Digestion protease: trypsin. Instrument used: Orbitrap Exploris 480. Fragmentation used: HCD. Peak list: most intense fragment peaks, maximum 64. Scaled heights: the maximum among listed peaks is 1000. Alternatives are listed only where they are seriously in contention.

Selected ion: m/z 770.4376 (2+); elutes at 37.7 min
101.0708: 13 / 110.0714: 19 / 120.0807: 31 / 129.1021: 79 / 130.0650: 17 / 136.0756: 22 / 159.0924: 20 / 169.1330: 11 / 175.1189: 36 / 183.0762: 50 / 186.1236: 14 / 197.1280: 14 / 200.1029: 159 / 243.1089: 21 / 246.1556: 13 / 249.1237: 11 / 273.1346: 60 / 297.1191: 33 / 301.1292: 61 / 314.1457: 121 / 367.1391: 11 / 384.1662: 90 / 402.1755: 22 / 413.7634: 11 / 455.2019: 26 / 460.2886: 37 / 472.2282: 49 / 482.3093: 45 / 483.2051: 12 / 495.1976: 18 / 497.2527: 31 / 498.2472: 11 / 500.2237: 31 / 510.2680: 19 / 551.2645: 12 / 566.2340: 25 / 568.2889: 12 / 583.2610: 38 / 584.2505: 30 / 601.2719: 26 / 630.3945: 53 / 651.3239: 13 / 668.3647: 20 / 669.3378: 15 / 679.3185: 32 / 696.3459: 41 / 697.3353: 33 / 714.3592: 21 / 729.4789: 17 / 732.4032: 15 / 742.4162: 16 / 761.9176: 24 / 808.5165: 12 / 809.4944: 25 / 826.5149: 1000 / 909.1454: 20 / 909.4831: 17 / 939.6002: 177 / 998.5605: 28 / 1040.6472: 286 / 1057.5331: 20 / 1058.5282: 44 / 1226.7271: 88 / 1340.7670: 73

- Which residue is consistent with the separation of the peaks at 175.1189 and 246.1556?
  The step is 71.0367; alanine (A) has residue mass 71.0371 and matches it.

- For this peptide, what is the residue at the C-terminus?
  Arginine, symbol R.

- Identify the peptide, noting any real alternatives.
  AQNWTIPVGITIAR
Probability correct: 99%
Competing matches: n/a

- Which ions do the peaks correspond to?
  101.0708 -> immonium Q; 159.0924 -> immonium W; 169.1330 -> internal-PV-CO; 175.1189 -> y1+; 183.0762 -> b2-NH3+; 197.1280 -> internal-PV; 200.1029 -> b2+; 243.1089 -> internal-QN; 246.1556 -> y2+; 273.1346 -> internal-NW-CO; 297.1191 -> b3-NH3+; 301.1292 -> internal-NW; 314.1457 -> b3+; 384.1662 -> internal-NWT-H2O; 402.1755 -> internal-NWT; 413.7634 -> y8++; 460.2886 -> y4+; 472.2282 -> a4+; 500.2237 -> b4+; 583.2610 -> b5-H2O+; 584.2505 -> b5-NH3+; 601.2719 -> b5+; 630.3945 -> y6+; 696.3459 -> b6-H2O+; 697.3353 -> b6-NH3+; 714.3592 -> b6+; 761.9176 -> p-NH3++; 809.4944 -> y8-NH3+; 826.5149 -> y8+; 939.6002 -> y9+; 1040.6472 -> y10+; 1226.7271 -> y11+; 1340.7670 -> y12+

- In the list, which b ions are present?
  b2, b3, b4, b5 and b6.

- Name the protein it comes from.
  Outer membrane autotransporter barrel domain protein (Amuc_0687, B2UPY9), residues 940 to 953.

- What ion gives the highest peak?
  m/z 826.5149, ion y8+, the last 8 residues (PVGITIAR), charge 1+.